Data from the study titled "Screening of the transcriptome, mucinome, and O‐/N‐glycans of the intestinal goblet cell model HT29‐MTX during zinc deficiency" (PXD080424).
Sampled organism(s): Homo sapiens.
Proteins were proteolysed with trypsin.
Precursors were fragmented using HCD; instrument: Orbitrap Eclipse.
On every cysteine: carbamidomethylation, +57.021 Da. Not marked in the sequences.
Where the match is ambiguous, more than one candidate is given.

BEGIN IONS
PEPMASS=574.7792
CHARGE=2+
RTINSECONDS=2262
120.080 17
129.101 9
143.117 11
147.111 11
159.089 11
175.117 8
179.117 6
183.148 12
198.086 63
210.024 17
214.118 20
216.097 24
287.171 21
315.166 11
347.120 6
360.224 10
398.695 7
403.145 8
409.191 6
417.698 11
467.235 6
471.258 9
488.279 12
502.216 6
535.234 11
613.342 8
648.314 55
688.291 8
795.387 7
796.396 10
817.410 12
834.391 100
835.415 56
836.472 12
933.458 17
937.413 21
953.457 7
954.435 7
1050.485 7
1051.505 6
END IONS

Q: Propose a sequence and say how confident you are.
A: GSAVWCQNVK
Probability: 99%

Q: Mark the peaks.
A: 834.391 -> y6, 198.086 -> b3-H2O, 648.314 -> y5, 216.097 -> b3, 287.171 -> a4, 214.118 -> int NV, 933.458 -> y7, 488.279 -> y4, 315.166 -> b4, 159.089 -> imm. W, 417.698 -> y6²⁺, 147.111 -> y1, 360.224 -> y3, 129.101 -> y1-H2O, 471.258 -> y4-NH3, 409.191 -> y6-NH3²⁺, 467.235 -> y7²⁺

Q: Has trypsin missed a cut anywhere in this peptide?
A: No missed cleavages.

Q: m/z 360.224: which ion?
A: Peak at m/z 360.224, assigned y3: the last 3 residues (NVK), charge 1+.

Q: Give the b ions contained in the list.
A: b3 and b4.

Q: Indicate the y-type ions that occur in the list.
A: y1, y3, y4, y5, y6 and y7.